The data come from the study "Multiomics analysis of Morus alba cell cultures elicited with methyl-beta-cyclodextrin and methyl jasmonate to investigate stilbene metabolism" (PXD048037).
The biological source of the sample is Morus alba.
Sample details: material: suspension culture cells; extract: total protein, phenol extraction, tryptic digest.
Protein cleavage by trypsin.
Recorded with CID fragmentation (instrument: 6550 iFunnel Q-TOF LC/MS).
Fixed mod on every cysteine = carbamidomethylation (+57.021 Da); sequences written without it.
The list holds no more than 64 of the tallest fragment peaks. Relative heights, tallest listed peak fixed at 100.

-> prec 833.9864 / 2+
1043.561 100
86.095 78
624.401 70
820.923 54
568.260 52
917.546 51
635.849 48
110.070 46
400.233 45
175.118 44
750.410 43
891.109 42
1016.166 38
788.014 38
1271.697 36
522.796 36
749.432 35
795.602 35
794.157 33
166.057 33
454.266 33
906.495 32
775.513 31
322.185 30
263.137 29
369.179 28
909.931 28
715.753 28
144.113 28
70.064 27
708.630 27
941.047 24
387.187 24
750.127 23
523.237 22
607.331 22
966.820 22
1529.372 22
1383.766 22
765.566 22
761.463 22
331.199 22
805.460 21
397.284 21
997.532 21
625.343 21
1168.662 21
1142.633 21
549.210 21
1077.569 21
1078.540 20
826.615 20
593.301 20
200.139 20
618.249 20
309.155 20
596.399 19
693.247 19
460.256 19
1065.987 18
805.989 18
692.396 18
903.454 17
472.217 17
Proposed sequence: GILLGAVHGVVESLFR
Certainty: 99%
PTMs: none
Precursor mass error: +1.0 ppm
Intensity explained: 35%
Backbone bonds with an ion: 10 of 15
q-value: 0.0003
Protein: Acetohydroxy-acid reductoisomerase (L484_004803, W9R9X3)
Neutral mass: 1665.958 Da
Order not shown by the fragments: G9-V10, V11-L14
Interpreted peaks: y1+ at 175.118, y2+ at 322.185, y6+ at 750.410, y8+ at 906.495, y9+ at 1043.561, y10+ at 1142.633, y11++ at 607.331, y12++ at 635.849, y13+ at 1383.766, y13++ at 692.396, y15++ at 805.460, b4+ at 397.284, b7+ at 624.401, b8+ at 761.463, b10+ at 917.546, imm(L/I) at 86.095, imm(H) at 110.070